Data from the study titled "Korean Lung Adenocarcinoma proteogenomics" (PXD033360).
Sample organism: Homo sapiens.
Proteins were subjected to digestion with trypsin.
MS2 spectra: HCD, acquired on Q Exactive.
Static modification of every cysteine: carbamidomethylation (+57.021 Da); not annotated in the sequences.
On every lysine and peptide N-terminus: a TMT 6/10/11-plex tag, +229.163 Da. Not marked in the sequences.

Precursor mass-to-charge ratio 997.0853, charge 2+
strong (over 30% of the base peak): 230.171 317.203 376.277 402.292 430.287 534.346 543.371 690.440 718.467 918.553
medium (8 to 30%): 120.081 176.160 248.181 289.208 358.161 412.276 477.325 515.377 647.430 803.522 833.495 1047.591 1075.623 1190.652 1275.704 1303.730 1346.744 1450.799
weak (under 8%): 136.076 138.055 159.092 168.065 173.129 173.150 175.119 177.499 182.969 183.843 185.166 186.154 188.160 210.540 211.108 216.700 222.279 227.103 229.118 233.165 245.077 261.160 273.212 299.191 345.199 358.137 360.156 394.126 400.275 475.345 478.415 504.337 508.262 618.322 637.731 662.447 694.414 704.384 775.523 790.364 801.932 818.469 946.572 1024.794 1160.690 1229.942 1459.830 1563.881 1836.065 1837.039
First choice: SIIFIDELDAIGTK 99%
Elemental formula: C86[13C]8H155N17[15N]2O27; Theoretical neutral mass: 1992.1549 Da; Cleavages seen: 13 of 13; Residues the ladder does not order: none
Fragment annotation:
120.08 → imm(F)
229.12 → internal ID
230.17 → cleaved tag
233.17 → internal IF-CO
245.08 → internal DE
261.16 → internal IF
289.21 → a1
317.20 → b1
358.16 → internal IDE
376.28 → y1
402.29 → a2
412.28 → b2-H2O
430.29 → b2
477.33 → y2
515.38 → a3
534.35 → y3
543.37 → b3
647.43 → y4
662.45 → a4
690.44 → b4
718.47 → y5
803.52 → b5
833.50 → y6
918.55 → b6
946.57 → y7
1047.59 → b7
1075.62 → y8
1190.65 → y9
1275.70 → b9
1303.73 → y10
1346.74 → b10
1450.80 → y11
1459.83 → b11
1563.88 → y12